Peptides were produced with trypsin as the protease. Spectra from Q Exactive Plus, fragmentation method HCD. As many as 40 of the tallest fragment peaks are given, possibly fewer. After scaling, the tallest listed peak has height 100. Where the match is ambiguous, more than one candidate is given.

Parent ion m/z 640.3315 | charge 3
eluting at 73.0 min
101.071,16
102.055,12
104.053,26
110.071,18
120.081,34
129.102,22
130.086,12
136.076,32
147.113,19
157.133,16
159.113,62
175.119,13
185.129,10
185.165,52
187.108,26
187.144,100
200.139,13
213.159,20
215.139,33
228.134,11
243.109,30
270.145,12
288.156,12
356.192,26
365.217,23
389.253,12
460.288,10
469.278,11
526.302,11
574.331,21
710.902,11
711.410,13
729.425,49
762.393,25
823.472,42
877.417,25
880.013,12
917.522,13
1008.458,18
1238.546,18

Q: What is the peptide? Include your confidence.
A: {"VLNQLLTEMDGMNAK[GG]K": "99%"}

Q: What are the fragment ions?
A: a2 185.165; int(LNQ) 356.192; imm(M) 104.053; y6 762.393; y7 877.417; y1-H2O 129.102; y4 574.331; b2 213.159; y1 147.113; y8 1008.458; y10 1238.546; imm(Q) 101.071; imm(E) 102.055; y1-NH3 130.086; y2 389.253; int(LNQL) 469.278; y3 460.288

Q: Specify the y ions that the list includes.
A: y1, y2, y3, y4, y6, y7, y8 and y10.